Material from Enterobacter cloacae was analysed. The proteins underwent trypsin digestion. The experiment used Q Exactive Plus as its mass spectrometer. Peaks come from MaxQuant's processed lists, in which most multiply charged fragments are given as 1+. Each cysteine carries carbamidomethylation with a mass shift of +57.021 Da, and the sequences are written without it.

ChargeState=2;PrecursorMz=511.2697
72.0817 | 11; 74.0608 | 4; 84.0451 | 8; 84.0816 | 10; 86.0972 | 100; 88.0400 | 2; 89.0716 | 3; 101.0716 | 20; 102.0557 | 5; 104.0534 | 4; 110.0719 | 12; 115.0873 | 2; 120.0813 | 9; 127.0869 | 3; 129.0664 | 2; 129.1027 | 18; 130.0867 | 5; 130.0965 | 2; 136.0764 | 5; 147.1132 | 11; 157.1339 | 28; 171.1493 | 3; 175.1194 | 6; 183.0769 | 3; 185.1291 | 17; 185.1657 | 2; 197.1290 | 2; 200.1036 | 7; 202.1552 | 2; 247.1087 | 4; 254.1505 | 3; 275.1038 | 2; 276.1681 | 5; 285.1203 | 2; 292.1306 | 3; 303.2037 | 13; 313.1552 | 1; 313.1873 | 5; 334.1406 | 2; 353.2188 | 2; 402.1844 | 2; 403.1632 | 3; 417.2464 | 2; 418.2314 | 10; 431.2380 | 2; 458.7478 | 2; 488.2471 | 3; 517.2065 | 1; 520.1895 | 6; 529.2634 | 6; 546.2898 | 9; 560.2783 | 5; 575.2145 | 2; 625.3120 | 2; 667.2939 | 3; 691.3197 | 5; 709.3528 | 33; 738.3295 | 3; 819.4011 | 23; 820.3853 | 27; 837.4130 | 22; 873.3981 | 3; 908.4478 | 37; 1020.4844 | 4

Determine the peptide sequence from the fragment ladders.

The precursor has m/z 511.2697 and charge 2+, which gives a neutral mass of 1020.525 Da.

y ions: C-terminus first, starting mass water plus a proton (19.018):
y1 147.1132: +128.0954 = K
y? 303.2037: +156.0905 = a gap that may be R, or G + V (this step gives no order)
y? 418.2314: +115.0277 = D
y? 546.2898: +128.0584 = Q
y? 709.3528: +163.0630 = Y
y? 837.4130: +128.0602 = Q
y? 908.4478: +71.0348 = A
Subtracting the last y ion from MH+: 113.08 = L/I

b series (read from the N-terminus; start 1.007, a proton):
b2 185.1291: +184.1218 = a gap that may be A + L/I (this step gives no order)
b3 313.1873: +128.0582 = Q

Combined: LAQYQD(156.0905 Da)K. These steps give only the mass of each gap. Mass does not tell L from I, so L stands for either.

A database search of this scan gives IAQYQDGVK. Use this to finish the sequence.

156.0905 = GV (calculated 156.090)
Whole peptide: calculated 1020.524 Da, measured 1020.525.

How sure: very high, 99%
Peak assignments: 86.0972 Imm-L/I; 908.4478 y8+; 709.3528 y6+; 157.1339 a2+; 820.3853 y7-NH3+; 819.4011 y7-H2O+; 837.4130 y7+; 101.0716 Imm-Q; 129.1027 y1-H2O+; 185.1291 b2+; 303.2037 y3+; 147.1132 y1+; 72.0817 Imm-V; 84.0816 Imm-K-NH3; 418.2314 y4+; 546.2898 y5+; 84.0451 Imm-Q-NH3; 200.1036 int(AQ); 529.2634 y5-NH3+; 136.0764 Imm-Y; 130.0867 y1-NH3+; 313.1873 b3+; 292.1306 int(QY); 88.0400 Imm-D